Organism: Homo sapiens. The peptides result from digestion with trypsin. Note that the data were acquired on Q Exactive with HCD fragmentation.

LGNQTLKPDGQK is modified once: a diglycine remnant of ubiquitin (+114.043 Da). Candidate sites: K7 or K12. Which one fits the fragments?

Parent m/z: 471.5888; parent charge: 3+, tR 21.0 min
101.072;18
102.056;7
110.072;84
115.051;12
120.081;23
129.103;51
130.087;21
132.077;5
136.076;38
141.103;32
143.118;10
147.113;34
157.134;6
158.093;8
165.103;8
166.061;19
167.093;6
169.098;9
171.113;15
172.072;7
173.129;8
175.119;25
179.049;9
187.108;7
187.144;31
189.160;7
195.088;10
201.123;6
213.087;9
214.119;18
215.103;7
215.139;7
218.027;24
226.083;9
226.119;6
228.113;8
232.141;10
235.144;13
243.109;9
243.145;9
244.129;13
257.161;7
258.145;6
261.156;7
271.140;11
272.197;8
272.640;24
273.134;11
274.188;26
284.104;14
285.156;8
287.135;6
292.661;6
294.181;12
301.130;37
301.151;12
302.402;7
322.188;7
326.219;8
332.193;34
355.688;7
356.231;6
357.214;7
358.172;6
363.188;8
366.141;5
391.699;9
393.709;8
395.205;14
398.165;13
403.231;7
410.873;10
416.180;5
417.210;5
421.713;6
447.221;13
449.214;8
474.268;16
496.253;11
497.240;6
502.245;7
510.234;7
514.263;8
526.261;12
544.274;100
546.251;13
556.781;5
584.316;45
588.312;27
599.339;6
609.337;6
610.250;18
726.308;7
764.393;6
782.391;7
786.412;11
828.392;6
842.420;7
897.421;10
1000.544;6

Modification at K7 explains y1 at 147.113, y3 at 332.193 and y5 at 544.274; modification at K12 does not. The site turns out to be K7: LGNQTLK(+114.04)PDGQK.

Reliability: 99%
Peaks accounted for:
101.072,Q immonium
129.103,y1-18
130.087,y1-17
143.118,a2
147.113,y1
171.113,b2
257.161,a3
258.145,y2-17
272.640,y5^2
285.156,b3
332.193,y3
393.709,y6^2
395.205,b4-18
398.165,internal-PDGQ
447.221,y4
496.253,b5-18
497.240,b5-17
514.263,b5
526.261,y5-18
544.274,y5
609.337,b6-18
786.412,y6
1000.544,y8